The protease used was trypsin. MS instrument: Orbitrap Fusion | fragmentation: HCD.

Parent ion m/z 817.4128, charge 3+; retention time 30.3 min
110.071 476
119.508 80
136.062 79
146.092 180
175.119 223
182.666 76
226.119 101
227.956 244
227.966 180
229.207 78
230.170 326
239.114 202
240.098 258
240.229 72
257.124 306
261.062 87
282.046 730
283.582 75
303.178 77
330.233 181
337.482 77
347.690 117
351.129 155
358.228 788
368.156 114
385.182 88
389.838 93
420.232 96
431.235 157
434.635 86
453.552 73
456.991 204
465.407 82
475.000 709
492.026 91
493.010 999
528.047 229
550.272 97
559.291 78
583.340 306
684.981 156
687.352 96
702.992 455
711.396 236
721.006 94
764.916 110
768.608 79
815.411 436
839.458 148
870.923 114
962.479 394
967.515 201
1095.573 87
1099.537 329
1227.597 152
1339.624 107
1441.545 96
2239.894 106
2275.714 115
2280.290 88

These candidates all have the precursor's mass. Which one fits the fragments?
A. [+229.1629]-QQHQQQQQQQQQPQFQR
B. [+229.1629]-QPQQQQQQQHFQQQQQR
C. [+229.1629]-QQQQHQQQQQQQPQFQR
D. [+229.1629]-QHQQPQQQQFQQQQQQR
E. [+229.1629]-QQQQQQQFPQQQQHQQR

Answer: B

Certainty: 99%
Marked peaks: H immonium = 110.07, y1 = 175.12, intact tag = 230.17, y2 = 303.18, a1 = 330.23, b1 = 358.23, int. QQQ = 385.18, y3 = 431.24, y8^2 = 550.27, y4 = 559.29, b3 = 583.34, y5 = 687.35, b4 = 711.40, y6 = 815.41, b5 = 839.46, y7 = 962.48, b6 = 967.52, b7 = 1095.57, y8 = 1099.54, y9 = 1227.60